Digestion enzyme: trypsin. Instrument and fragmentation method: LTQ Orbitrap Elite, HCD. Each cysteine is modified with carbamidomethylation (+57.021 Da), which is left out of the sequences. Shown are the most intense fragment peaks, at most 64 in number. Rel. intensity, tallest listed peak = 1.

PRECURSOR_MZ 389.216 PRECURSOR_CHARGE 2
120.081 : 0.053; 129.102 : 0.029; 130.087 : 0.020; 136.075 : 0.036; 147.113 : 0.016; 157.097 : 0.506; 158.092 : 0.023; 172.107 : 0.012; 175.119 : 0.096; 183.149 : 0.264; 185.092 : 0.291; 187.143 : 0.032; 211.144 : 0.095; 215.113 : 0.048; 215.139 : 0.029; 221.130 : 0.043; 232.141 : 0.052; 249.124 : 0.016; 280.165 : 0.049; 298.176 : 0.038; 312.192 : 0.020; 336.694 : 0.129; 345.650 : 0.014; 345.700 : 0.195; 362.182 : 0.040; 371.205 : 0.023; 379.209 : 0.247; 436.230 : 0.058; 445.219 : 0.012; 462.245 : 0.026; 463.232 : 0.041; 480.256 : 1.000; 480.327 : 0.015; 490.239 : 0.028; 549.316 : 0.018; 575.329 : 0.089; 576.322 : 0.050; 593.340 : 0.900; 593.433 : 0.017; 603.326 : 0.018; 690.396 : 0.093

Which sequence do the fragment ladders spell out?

The precursor has m/z 389.216 and charge 2+, which gives a neutral mass of 776.417 Da.

Beginning at water plus a proton (19.018), read the y ions from the C-terminus:
y1 175.119: +156.101 = R
y2 232.141: +57.022 = G
y3 379.209: +147.068 = F
y4 480.256: +101.047 = T
y5 593.340: +113.084 = L/I
y6 690.396: +97.056 = P
The whole peptide (MH+) lies 87.03 above the last y ion, matching S

b fragments, read from the N-terminus, starting with one proton (1.007):
b2 185.092: +184.085 = a gap (could be P + S, in either order)
b3 298.176: +113.084 = L/I

The matched peptide reads SPLTFGR and has a calculated mass of 776.418 Da. Note that the steps do not separate L from I.

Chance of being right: 99%
Interpreted peaks: 175.119 -> y1, 232.141 -> y2, 379.209 -> y3, 480.256 -> y4, 593.340 -> y5, 690.396 -> y6, 345.700 -> y6^2+, 185.092 -> b2, 298.176 -> b3, 158.092 -> y1-17, 215.113 -> y2-17, 362.182 -> y3-17, 462.245 -> y4-18, 463.232 -> y4-17, 575.329 -> y5-18, 336.694 -> y6-18^2+, 280.165 -> b3-18, 157.097 -> a2, 183.149 -> int PL-28, 187.143 -> int LT-28, 211.144 -> int PL, 215.139 -> int LT, 221.130 -> int TF-28, 249.124 -> int TF, 312.192 -> int PLT, 120.081 -> immonium F